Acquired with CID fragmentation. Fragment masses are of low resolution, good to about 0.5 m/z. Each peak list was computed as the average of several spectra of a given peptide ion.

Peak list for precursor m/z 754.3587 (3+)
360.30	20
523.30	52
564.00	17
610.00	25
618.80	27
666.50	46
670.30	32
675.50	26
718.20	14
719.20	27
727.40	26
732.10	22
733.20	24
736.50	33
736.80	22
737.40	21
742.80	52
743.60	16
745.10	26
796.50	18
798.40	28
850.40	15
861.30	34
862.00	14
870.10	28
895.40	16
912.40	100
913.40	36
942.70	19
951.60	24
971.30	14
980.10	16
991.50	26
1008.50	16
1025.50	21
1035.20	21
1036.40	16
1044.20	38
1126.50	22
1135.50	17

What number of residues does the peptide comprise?
The peptide is 21 residues long.

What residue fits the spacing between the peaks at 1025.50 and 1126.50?
The match is threonine (T): gap 101.00, residue mass 101.05.

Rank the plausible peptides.
AEHGQDVIGEVTINQM[+15.9949]YGGAR
Estimated probability: 0.99

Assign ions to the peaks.
360.30 → y4
523.30 → y5 or b5
564.00 → y10++
610.00 → b12-H2O++
618.80 → b12++
666.50 → b13-H2O++
670.30 → y6
675.50 → b13++
796.50 → b15++
798.40 → y7
850.40 → b8
870.10 → y16++ or b16++
895.40 → y8-NH3
912.40 → y8
913.40 → y8 M+1
942.70 → b17-H2O++
951.60 → b17++
980.10 → b18++
1008.50 → b19++ or y9-NH3
1025.50 → y9
1035.20 → b20-H2O++
1044.20 → b20++
1126.50 → y10
1135.50 → b11

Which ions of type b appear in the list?
b8, b11, b12, b13, b15, b17, b18 and b20.

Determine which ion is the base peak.
The signal at m/z 912.40 is annotated y8: the last 8 residues (NQMYGGAR), charge 1+.

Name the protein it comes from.
Probable citrate synthase, mitochondrial (cit1, Q10306), residues 72 to 92.